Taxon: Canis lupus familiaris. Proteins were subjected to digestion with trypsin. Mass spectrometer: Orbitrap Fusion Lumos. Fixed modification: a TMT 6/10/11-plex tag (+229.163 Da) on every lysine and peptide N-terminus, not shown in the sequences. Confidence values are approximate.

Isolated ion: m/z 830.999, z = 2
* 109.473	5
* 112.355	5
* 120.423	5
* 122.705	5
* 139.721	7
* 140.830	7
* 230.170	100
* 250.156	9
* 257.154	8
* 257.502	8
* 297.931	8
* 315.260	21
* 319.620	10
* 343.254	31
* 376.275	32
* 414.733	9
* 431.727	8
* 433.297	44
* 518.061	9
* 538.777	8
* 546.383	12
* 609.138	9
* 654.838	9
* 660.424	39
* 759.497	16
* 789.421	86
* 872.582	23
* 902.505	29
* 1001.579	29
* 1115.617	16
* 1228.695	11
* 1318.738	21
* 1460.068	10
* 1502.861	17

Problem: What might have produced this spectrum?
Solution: LTTEDLVNLGK (99%)

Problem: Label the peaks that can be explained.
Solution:
ion	m/z
whole tag	230.170
a1	315.260
b1	343.254
y1	376.275
y2	433.297
y3	546.383
y4	660.424
y5	759.497
b5	789.421
y6	872.582
b6	902.505
b7	1001.579
b8	1115.617
b9	1228.695
y10	1318.738

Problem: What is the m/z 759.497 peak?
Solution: Peak m/z 759.497 -> y5: the last 5 residues (VNLGK), charge 1+.

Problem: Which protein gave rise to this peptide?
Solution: Histidine ammonia-lyase (HAL, A0A8C0P4P3), residues 121 to 131.